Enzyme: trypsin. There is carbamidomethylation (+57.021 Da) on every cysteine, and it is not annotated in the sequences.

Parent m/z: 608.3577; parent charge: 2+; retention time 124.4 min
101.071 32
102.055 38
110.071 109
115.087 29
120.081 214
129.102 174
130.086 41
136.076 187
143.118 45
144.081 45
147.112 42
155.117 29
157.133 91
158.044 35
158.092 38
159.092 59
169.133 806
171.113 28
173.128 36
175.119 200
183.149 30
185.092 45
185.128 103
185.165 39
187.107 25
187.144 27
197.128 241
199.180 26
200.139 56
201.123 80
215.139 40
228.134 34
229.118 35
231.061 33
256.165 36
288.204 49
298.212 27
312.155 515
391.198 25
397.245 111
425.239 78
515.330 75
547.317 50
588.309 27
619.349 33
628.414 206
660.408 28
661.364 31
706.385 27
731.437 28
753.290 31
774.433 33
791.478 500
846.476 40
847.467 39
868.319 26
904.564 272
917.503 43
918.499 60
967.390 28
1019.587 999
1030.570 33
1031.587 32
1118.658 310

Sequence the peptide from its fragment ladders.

The neutral mass calculated from the precursor m/z 608.3577 and charge 2+ is 1214.701 Da.

y ions, from the C-terminus, starting at water plus a proton (19.018):
y1 175.119: +156.101 = R
y2 288.204: +113.085 = L/I
y4 515.330: +227.126 = tentatively A + R, or L/I + N, or Q + V, order unknown
y5 628.414: +113.084 = L/I
y6 791.478: +163.064 = Y
y7 904.564: +113.086 = L/I
y8 1019.587: +115.023 = D
y9 1118.658: +99.071 = V
Last y ion to whole peptide (MH+): 97.05 = P

b series read N-terminus first; origin at a proton (1.007):
b2 197.128: +196.121 = tentatively P + V, order unknown
b3 312.155: +115.027 = D
b4 425.239: +113.084 = L/I
b5 588.309: +163.070 = Y

These singly charged ions give only part of the sequence: PVDLYL(227.126 Da)LR. Read L as L or I.

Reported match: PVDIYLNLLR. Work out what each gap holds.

227.126 = NL (calculated 227.127)
The whole peptide comes to 1214.702 Da, against 1214.701 measured.

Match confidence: almost certain
What each peak is: 1019.587 y8, 169.133 a2, 312.155 b3, 791.478 y6, 1118.658 y9, 904.564 y7, 197.128 b2, 628.414 y5, 175.119 y1, 136.076 imm. Y, 397.245 a4, 201.123 int(DI-CO), 425.239 b4, 515.330 y4, 200.139 int(LN-CO), 288.204 y2, 158.092 y1-NH3, 229.118 int(DI), 228.134 int(LN), 588.309 b5, 391.198 int(YLN)